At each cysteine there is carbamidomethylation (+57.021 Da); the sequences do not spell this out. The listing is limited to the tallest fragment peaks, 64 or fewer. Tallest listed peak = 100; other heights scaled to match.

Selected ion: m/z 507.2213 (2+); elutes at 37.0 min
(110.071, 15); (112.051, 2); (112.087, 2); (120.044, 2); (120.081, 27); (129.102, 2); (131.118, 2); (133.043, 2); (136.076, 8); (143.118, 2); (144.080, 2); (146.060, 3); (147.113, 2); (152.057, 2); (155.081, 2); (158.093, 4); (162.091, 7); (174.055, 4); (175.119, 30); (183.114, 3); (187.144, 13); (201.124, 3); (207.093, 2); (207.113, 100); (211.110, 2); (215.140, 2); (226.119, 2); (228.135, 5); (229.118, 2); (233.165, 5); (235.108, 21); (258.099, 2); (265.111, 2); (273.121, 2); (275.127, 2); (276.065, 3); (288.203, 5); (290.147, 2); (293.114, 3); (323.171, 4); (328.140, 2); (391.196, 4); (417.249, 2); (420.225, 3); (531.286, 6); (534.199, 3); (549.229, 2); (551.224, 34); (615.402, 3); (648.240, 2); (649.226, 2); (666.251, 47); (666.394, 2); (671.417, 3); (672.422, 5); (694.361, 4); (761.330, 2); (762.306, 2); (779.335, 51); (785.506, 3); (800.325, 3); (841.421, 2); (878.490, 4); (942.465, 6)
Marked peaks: imm R-NH3 at 112.087; imm F at 120.081; imm C(cam) at 133.043; y1-NH3 at 158.093; y1 at 175.119; int LD-CO at 201.124; a2 at 207.113; int LD at 229.118; b2 at 235.108; y2-NH3 at 273.121; int DC at 276.065; y2 at 290.147; y3 at 391.196; y4-NH3 at 534.199; y4 at 551.224; y5-H2O at 648.240; y5-NH3 at 649.226; y5 at 666.251; y6-H2O at 761.330; y6-NH3 at 762.306; y6 at 779.335
Top candidate: SFLDCTN[Deamidated]R
Estimated confidence: near certain, 99%
Mods: deamidation on N7 | Chemical formula: C41H64N12O16S | Explained intensity: 69% | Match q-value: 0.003 | Taxon: Homo sapiens | Neutral mass: 1012.428 Da | Residues the ladder does not order: S1-F2

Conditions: Taxon: Homo sapiens. The protease used was trypsin. Fragmentation was done with HCD.